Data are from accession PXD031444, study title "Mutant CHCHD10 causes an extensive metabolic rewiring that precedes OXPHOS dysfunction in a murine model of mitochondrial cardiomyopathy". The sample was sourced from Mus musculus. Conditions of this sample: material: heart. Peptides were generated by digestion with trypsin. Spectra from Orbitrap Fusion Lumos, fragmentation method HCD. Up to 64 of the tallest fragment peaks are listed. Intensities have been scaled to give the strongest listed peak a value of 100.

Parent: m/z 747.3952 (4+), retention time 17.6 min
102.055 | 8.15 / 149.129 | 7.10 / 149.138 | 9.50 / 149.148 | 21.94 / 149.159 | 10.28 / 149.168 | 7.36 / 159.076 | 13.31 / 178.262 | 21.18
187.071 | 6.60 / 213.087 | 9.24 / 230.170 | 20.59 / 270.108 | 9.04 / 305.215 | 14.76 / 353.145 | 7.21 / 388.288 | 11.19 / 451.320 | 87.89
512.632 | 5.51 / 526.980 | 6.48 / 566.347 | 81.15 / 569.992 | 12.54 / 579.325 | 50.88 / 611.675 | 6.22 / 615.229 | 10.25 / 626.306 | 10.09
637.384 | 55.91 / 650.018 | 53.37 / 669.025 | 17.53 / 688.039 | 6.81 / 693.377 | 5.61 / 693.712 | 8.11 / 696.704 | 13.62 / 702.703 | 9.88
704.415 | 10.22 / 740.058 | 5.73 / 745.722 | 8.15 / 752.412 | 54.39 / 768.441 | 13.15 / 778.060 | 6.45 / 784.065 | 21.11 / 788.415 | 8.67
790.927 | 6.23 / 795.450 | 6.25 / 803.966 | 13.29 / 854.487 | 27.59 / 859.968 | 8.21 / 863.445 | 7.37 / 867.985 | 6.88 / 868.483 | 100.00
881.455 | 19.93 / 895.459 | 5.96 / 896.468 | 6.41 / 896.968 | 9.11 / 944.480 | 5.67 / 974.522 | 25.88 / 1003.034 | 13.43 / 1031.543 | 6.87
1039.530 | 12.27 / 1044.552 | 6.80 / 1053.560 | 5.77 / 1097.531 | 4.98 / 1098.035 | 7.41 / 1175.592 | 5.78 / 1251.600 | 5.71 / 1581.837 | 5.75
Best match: [TMTpro]-QK[TMTpro]QREEQAEPDGTEDADK[TMTpro] (confidence 99%)
Mods: a TMTpro tag on the N-terminus, a TMTpro tag on K2 and a TMTpro tag on K18
Mass error: +1.9 ppm
Species: Mus musculus
Precursor neutral mass: 2985.552 Da
Ions assigned: 102.055 (imm(E)); 159.076 (int. GT); 187.071 (int. DA); 213.087 (int. PD); 270.108 (int. PDG); 305.215 (whole tag); 451.320 (y1); 512.632 (b7+++); 566.347 (y2); 579.325 (b9+++); 611.675 (b10+++); 615.229 (int. PDGTED); 626.306 (y9++); 637.384 (y3); 650.018 (b11+++); 669.025 (b12+++); 702.703 (b13+++); 704.415 (b6++); 745.722 (b14+++); 752.412 (y4); 768.441 (b7++); 784.065 (b15+++); 795.450 (b8-NH3++); 803.966 (b8++); 859.968 (b9-NH3++); 863.445 (y5-H2O); 868.483 (b9++); 881.455 (y5); 974.522 (b11++); 1003.034 (b12++); 1039.530 (y7); 1044.552 (b13-H2O++); 1053.560 (b13++); 1175.592 (b15++); 1251.600 (y9)